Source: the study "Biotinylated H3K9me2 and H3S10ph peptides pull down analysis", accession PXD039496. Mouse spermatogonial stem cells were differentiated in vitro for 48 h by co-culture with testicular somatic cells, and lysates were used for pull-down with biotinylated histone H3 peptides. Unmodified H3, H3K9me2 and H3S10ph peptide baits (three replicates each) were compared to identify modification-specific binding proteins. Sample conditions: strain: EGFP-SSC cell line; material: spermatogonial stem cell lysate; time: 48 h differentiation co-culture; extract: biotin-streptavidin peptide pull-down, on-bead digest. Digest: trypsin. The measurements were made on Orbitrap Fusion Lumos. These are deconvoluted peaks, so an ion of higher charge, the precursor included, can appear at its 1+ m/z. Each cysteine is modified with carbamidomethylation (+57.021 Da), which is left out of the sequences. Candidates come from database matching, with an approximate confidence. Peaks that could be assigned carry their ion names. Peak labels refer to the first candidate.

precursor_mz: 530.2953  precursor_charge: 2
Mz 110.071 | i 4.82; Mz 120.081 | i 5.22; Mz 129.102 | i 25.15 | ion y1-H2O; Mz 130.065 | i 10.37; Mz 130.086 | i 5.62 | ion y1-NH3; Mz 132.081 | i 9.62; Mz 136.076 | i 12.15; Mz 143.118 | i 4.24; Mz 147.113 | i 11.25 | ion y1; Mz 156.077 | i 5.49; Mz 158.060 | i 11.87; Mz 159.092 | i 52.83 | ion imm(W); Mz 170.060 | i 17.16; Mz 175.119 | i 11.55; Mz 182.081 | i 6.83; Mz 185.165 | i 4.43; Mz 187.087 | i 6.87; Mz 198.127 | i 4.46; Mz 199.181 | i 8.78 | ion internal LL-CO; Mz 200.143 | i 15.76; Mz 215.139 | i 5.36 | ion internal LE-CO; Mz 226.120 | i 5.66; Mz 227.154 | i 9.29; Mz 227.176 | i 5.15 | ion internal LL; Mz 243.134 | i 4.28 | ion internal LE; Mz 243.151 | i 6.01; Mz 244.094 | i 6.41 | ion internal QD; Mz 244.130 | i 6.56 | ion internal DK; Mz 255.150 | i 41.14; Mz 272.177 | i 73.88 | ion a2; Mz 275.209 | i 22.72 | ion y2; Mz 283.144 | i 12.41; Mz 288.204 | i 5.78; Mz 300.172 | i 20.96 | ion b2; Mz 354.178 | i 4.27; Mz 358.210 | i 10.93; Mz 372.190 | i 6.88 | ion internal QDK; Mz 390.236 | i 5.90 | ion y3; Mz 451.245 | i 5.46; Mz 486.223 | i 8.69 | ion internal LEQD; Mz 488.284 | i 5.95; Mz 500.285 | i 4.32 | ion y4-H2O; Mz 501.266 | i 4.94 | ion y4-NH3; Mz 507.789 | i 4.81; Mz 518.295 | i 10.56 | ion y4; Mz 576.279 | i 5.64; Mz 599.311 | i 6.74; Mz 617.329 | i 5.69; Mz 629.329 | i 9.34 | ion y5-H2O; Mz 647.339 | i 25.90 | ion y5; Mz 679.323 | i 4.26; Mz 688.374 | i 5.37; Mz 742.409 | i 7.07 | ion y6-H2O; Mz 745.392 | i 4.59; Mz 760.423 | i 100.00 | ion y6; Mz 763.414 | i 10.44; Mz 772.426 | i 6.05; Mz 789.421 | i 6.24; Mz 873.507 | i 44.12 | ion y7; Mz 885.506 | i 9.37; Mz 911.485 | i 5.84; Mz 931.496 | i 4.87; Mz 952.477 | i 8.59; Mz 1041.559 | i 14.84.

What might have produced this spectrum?
WLLEQDKK
Chance of being right: 99%
Lower-ranked matches: none

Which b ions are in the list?
b2.

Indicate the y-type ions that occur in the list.
y1, y2, y3, y4, y5, y6 and y7.